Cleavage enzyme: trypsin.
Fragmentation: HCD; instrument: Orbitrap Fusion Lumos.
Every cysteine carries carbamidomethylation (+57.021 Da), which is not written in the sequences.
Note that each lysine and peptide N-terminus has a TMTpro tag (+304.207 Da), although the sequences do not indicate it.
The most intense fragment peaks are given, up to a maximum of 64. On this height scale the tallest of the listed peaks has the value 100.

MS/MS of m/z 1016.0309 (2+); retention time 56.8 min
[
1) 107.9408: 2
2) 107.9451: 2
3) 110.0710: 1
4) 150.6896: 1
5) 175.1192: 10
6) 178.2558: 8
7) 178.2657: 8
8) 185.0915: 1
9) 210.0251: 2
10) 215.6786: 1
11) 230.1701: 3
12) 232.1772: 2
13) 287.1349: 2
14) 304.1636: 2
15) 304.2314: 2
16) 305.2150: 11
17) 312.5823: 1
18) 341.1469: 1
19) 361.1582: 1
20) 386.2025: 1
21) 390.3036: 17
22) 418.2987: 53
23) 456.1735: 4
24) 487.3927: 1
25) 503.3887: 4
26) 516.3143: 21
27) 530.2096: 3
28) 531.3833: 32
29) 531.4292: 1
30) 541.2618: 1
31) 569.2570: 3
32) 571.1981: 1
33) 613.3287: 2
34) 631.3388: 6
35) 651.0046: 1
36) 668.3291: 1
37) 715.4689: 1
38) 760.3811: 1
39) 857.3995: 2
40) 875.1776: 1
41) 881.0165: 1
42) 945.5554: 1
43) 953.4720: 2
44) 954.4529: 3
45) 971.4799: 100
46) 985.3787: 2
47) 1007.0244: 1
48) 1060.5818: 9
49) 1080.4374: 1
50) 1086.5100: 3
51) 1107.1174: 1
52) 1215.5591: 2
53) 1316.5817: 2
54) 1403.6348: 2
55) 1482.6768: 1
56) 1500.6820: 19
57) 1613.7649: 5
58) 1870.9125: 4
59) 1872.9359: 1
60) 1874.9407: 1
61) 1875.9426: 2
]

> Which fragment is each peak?
175.1192 = y1, 185.0915 = internal-PS, 287.1349 = y2-NH3, 304.1636 = y2, 305.2150 = tag ion, 341.1469 = internal-PNE, 386.2025 = y3-NH3, 390.3036 = a1, 418.2987 = b1, 456.1735 = internal-EDPN, 503.3887 = a2, 516.3143 = y4, 530.2096 = internal-PSTED, 531.3833 = b2, 569.2570 = internal-PNEDI, 613.3287 = y5-H2O, 631.3388 = y5, 668.3291 = internal-PNEDIV, 715.4689 = b4, 760.3811 = y6, 857.3995 = y7-NH3, 945.5554 = b6, 953.4720 = y8-H2O, 954.4529 = y8-NH3, 971.4799 = y8, 1007.0244 = precursor-H2O++, 1060.5818 = b7, 1086.5100 = y9, 1215.5591 = y10, 1316.5817 = y11, 1403.6348 = y12, 1482.6768 = y13-H2O, 1500.6820 = y13, 1613.7649 = y14

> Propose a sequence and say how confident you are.
IIPSTEDPNEDIVER (99%)